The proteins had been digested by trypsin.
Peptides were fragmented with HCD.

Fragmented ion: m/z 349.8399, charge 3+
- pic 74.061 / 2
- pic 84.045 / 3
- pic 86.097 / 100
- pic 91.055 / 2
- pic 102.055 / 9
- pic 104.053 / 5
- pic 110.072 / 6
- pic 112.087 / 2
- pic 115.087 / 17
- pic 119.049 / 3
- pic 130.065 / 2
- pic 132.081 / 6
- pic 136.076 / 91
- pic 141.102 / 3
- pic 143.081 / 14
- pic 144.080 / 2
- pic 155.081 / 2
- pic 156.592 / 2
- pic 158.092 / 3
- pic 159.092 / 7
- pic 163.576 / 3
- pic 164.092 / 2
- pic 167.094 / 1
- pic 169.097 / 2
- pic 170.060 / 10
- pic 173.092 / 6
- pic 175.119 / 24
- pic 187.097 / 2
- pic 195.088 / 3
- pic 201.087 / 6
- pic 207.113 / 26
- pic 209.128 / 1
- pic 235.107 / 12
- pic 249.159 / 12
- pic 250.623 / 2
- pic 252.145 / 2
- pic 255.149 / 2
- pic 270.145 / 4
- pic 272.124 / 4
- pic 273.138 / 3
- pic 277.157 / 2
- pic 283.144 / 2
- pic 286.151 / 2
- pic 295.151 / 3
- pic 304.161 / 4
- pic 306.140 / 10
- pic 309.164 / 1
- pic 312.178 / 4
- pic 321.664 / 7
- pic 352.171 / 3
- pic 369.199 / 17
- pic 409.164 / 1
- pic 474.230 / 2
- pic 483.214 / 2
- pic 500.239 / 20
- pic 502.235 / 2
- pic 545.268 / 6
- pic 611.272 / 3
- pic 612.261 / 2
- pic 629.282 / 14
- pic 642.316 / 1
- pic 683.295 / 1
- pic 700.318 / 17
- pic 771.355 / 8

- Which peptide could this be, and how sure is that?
  IYAAEMGHR, secure

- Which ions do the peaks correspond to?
  * 84.045 = imm. E-H2O
* 86.097 = imm. L/I
* 102.055 = imm. E
* 104.053 = imm. M
* 110.072 = imm. H
* 112.087 = imm. R-NH3
* 115.087 = internal-AA-CO
* 136.076 = imm. Y
* 143.081 = internal-AA
* 156.592 = y2++
* 158.092 = y1-NH3+
* 167.094 = internal-GH-CO
* 173.092 = internal-AE-CO
* 175.119 = y1+
* 195.088 = internal-GH
* 201.087 = internal-AE
* 207.113 = internal-YA-CO
* 235.107 = internal-YA
* 249.159 = a2+
* 250.623 = y4++
* 272.124 = internal-AAE
* 277.157 = b2+
* 295.151 = y2-NH3+
* 306.140 = y5-H2O++
* 312.178 = y2+
* 352.171 = y3-NH3+
* 369.199 = y3+
* 483.214 = y4-NH3+
* 500.239 = y4+
* 611.272 = y5-H2O+
* 612.261 = y5-NH3+
* 629.282 = y5+
* 683.295 = y6-NH3+
* 700.318 = y6+
* 771.355 = y7+

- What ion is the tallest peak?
  m/z 86.097 = imm. L/I; the immonium ion of leucine or isoleucine.

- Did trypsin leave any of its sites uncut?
  Count: 0.